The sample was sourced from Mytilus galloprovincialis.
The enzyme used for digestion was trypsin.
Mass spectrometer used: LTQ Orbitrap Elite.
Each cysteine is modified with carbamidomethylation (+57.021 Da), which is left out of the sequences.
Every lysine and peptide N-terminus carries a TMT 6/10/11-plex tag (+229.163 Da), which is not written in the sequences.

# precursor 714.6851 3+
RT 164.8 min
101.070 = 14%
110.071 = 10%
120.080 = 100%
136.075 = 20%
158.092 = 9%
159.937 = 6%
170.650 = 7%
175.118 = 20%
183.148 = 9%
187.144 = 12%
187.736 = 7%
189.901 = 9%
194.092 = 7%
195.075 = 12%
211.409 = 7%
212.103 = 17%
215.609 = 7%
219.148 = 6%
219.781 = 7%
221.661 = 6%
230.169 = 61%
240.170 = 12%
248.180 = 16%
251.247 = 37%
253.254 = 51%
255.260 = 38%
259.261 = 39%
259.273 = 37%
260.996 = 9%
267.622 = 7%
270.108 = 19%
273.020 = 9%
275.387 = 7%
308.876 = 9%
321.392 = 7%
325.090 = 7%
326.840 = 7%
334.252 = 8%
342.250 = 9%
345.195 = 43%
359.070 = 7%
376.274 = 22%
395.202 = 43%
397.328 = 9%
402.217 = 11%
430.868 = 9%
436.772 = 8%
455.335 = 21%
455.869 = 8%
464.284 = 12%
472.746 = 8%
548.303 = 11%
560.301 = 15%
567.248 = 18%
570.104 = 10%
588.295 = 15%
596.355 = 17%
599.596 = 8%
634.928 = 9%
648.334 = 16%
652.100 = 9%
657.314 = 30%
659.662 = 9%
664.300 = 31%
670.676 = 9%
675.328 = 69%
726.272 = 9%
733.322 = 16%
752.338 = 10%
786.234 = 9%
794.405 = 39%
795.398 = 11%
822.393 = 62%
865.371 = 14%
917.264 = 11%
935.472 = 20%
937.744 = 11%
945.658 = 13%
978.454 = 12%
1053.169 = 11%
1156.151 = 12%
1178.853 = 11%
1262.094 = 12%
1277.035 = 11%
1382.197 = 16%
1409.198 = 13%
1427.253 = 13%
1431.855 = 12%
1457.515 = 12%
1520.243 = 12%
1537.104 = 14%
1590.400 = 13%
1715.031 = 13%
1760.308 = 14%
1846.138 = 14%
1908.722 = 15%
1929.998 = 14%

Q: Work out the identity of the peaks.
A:
101.07	imm. Q
120.08	imm. F
136.08	imm. Y
158.09	y1-NH3
175.12	y1
230.17	cleaved tag
270.11	internal PGD
345.20	b1
395.20	y3
402.22	b2
560.30	a3
567.25	y5
588.30	b3
657.31	b4-H2O
664.30	y6
675.33	b4
733.32	y7-H2O
822.39	b5
865.37	y8
935.47	b6
978.45	y9

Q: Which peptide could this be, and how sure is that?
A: N(deam)GWSFIQTINSPGDYGR
Chance of being right: 99%